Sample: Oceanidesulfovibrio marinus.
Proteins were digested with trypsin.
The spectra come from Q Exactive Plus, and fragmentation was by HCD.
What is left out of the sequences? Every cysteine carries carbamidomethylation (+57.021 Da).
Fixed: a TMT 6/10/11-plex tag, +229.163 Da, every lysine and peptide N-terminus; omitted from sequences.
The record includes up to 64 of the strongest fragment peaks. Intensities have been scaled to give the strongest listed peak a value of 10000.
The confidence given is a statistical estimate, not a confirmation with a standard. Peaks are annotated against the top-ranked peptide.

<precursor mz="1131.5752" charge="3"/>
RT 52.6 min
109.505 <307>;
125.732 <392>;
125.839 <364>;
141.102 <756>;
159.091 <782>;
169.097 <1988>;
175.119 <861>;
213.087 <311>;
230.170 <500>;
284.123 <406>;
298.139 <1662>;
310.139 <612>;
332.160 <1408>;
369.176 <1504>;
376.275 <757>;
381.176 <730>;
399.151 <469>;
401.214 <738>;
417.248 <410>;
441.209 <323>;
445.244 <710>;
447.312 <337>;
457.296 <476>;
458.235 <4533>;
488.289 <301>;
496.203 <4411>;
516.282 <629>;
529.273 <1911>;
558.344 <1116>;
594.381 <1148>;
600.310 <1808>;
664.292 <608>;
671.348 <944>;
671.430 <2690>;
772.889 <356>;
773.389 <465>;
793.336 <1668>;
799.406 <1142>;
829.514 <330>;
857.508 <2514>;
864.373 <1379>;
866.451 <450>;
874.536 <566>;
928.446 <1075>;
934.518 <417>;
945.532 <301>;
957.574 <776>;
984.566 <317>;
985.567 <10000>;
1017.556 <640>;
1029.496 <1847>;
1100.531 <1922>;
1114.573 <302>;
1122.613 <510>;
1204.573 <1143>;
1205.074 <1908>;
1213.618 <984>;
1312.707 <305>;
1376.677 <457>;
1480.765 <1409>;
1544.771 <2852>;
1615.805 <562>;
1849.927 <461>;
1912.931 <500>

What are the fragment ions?
175.119 = y(1) | 401.214 = y(3) | 458.235 = y(4) | 529.273 = y(5) | 600.310 = y(6) | 671.348 = y(7) | 799.406 = y(8) | 928.446 = y(9) | 1029.496 = y(10) | 1100.531 = y(11) | 1213.618 = y(12) | 1376.677 = y(13) | 1544.771 = y(15) | 772.889 = y(15)^2 | 1615.805 = y(16) | 1912.931 = y(19) | 1204.573 = y(24)^2 | 457.296 = b(3) | 558.344 = b(4) | 671.430 = b(5) | 857.508 = b(6) | 985.567 = b(7) | 1480.765 = b(12) | 441.209 = y(4)-NH3 | 829.514 = a(6) | 957.574 = a(7) | 141.102 = int. PA-CO | 169.097 = int. PA | 213.087 = int. PD | 284.123 = int. PDA | 298.139 = int. PAE | 310.139 = int. PPD | 332.160 = int. PAY | 369.176 = int. PAEA | 381.176 = int. PPDA | 399.151 = int. PDAD | 445.244 = int. PAYL | 496.203 = int. PPDAD | 516.282 = int. PAYLA | 159.091 = immonium W | 230.170 = intact tag | 773.389 = y(15)^2 isotope | 1205.074 = y(24)^2 isotope

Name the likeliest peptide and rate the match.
{"GGLTLWQPPDADPAEAPAYLATEQAAAGPER": 0.99}

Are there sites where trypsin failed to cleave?
Count: 0.